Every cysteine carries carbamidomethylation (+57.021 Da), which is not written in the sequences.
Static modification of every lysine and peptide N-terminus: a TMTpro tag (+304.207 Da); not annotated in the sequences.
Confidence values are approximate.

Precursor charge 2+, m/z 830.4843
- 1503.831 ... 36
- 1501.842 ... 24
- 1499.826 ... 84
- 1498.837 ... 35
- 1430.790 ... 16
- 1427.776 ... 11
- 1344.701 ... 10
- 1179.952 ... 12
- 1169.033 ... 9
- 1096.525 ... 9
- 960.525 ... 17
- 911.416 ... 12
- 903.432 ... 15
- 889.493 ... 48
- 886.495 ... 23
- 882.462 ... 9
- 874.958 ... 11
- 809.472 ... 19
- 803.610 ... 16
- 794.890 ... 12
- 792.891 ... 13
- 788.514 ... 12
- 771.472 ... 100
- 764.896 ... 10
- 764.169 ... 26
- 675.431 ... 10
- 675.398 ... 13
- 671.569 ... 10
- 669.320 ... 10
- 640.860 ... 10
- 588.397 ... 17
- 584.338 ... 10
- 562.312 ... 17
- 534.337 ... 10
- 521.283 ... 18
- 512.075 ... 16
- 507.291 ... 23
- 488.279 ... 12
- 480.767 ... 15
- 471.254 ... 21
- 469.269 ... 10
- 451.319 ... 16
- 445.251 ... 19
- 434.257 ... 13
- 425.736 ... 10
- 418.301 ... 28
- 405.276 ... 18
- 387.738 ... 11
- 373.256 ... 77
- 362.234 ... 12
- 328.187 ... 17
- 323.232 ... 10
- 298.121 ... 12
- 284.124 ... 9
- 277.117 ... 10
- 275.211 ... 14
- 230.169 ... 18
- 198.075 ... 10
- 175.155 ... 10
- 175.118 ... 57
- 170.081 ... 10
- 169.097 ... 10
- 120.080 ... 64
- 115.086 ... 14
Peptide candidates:
1. GAELVDAVLDVVR - firm
Modifications: only the fixed ones | Chemical formula: C67[13C]7H127N17[15N]2O23 | Monoisotopic mass: 1658.9528 Da | Intensity explained: 35% | Bond coverage: 9 of 12 | Peptide ends: one end was not made by the enzyme | Order not fixed by the main ion series: A2-E3, V8-L9
Assigned peaks:
- 1503.831 ... 36 [n/a]
- 1501.842 ... 24 [n/a]
- 1499.826 ... 84 [n/a]
- 1498.837 ... 35 [n/a]
- 1430.790 ... 16 [n/a]
- 1427.776 ... 11 [n/a]
- 1344.701 ... 10 [n/a]
- 1179.952 ... 12 [n/a]
- 1169.033 ... 9 [n/a]
- 1096.525 ... 9 [n/a]
- 960.525 ... 17 [b7]
- 911.416 ... 12 [n/a]
- 903.432 ... 15 [n/a]
- 889.493 ... 48 [b6]
- 886.495 ... 23 [y8]
- 882.462 ... 9 [n/a]
- 874.958 ... 11 [n/a]
- 809.472 ... 19 [n/a]
- 803.610 ... 16 [n/a]
- 794.890 ... 12 [n/a]
- 792.891 ... 13 [n/a]
- 788.514 ... 12 [n/a]
- 771.472 ... 100 [y7]
- 764.896 ... 10 [n/a]
- 764.169 ... 26 [n/a]
- 675.431 ... 10 [n/a]
- 675.398 ... 13 [b4]
- 671.569 ... 10 [n/a]
- 669.320 ... 10 [n/a]
- 640.860 ... 10 [y12-H2O 2+]
- 588.397 ... 17 [n/a]
- 584.338 ... 10 [y5-NH3]
- 562.312 ... 17 [b3]
- 534.337 ... 10 [n/a]
- 521.283 ... 18 [n/a]
- 512.075 ... 16 [n/a]
- 507.291 ... 23 [n/a]
- 488.279 ... 12 [y4]
- 480.767 ... 15 [n/a]
- 471.254 ... 21 [y4-NH3]
- 469.269 ... 10 [n/a]
- 451.319 ... 16 [n/a]
- 445.251 ... 19 [n/a]
- 434.257 ... 13 [n/a]
- 425.736 ... 10 [n/a]
- 418.301 ... 28 [n/a]
- 405.276 ... 18 [a2]
- 387.738 ... 11 [n/a]
- 373.256 ... 77 [y3]
- 362.234 ... 12 [b1]
- 328.187 ... 17 [internal LVD]
- 323.232 ... 10 [n/a]
- 298.121 ... 12 [n/a]
- 284.124 ... 9 [n/a]
- 277.117 ... 10 [n/a]
- 275.211 ... 14 [n/a]
- 230.169 ... 18 [n/a]
- 198.075 ... 10 [n/a]
- 175.155 ... 10 [n/a]
- 175.118 ... 57 [y1]
- 170.081 ... 10 [n/a]
- 169.097 ... 10 [n/a]
- 120.080 ... 64 [n/a]
- 115.086 ... 14 [n/a]

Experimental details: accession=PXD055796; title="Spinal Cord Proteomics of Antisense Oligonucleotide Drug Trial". This one is from Homo sapiens. Sample conditions: run type: fraction series; material: spinal cord tissue; extract: high-pH reversed-phase peptide fraction; fraction: 86. The digesting enzyme was trypsin. The instrument in this experiment was Orbitrap Astral; ions were fragmented by HCD.